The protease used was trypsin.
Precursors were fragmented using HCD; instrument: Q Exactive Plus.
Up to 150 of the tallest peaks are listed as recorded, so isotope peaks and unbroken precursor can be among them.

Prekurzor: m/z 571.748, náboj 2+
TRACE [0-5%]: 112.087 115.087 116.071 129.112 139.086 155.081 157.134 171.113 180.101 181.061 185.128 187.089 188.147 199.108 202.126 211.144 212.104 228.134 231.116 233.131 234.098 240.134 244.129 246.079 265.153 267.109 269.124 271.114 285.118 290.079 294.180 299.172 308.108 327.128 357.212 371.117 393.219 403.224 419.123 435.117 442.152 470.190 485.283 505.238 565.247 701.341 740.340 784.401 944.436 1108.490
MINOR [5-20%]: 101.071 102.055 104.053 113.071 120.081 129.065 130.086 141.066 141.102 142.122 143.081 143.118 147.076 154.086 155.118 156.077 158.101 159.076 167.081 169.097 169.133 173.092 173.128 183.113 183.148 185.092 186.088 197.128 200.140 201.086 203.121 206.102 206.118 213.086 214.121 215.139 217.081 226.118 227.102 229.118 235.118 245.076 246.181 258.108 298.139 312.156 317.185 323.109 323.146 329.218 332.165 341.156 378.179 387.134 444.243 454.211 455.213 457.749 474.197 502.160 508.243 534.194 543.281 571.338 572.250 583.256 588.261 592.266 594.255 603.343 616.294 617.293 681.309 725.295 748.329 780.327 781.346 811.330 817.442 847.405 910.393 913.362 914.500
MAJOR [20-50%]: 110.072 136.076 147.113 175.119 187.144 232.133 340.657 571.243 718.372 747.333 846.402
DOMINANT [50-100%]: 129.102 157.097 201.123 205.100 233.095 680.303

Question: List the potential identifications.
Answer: TMVMGDDM[Oxidation]VK - near certain, 99%

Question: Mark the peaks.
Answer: 104.053 is immonium M | 129.102 is y1-H2O | 130.086 is y1-NH3 | 147.113 is y1 | 205.100 is a2 | 206.102 is a2 isotope | 233.095 is b2 | 234.098 is b2 isotope | 246.181 is y2 | 329.218 is y3-CH4SO | 332.165 is b3 | 393.219 is y3 | 419.123 is int MGDD | 435.117 is int GDDM[Oxidation] | 444.243 is y4-CH4SO | 508.243 is y4 | 616.294 is y6-CH4SO | 617.293 is y6-CH4SO isotope | 680.303 is y6 | 681.309 is y6 isotope | 747.333 is y7-CH4SO | 811.330 is y7 | 846.402 is y8-CH4SO | 847.405 is y8-CH4SO isotope | 910.393 is y8